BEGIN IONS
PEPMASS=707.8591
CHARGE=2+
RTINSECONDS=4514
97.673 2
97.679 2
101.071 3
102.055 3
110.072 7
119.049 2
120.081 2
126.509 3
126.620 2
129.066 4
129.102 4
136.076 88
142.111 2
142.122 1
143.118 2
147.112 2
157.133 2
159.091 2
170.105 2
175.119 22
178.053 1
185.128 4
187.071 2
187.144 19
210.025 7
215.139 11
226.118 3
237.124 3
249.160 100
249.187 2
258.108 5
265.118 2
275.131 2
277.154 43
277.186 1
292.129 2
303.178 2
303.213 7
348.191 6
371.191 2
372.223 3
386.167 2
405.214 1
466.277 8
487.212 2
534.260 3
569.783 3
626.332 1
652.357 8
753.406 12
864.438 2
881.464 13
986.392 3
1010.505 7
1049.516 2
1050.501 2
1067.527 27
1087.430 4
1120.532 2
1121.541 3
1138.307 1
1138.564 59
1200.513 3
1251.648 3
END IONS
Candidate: YLAGEQTWYKR, 99%
Modified residues: none
Calculated mass: 1413.7041 Da
Mass error: -0.3 ppm
Bond coverage: 10 of 10
Taxon: Leishmania tarentolae
Measured neutral mass: 1413.704 Da
Order not fixed by the main ion series: none
Explained peaks:
* 101.071 = immonium Q
* 102.055 = immonium E
* 129.066 = int. AG
* 136.076 = immonium Y
* 157.133 = int. LA-CO
* 159.091 = immonium W
* 175.119 = y1+
* 185.128 = int. LA
* 187.071 = int. GE
* 249.160 = a2+
* 258.108 = int. EQ
* 277.154 = b2+
* 303.213 = y2+
* 348.191 = b3+
* 371.191 = int. LAGE
* 386.167 = int. AGEQ
* 405.214 = b4+
* 466.277 = y3+
* 534.260 = b5+
* 569.783 = y9++
* 626.332 = y10++
* 652.357 = y4+
* 753.406 = y5+
* 864.438 = y6-NH3+
* 881.464 = y6+
* 1010.505 = y7+
* 1049.516 = y8-H2O+
* 1050.501 = y8-NH3+
* 1067.527 = y8+
* 1121.541 = y9-NH3+
* 1138.564 = y9+
* 1251.648 = y10+

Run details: Species listed for the study: Leishmania tarentolae and Trypanosoma cruzi cruzi. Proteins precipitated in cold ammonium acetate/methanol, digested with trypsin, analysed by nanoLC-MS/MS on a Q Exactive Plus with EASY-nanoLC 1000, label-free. Protease: trypsin. Fragmentation used: HCD.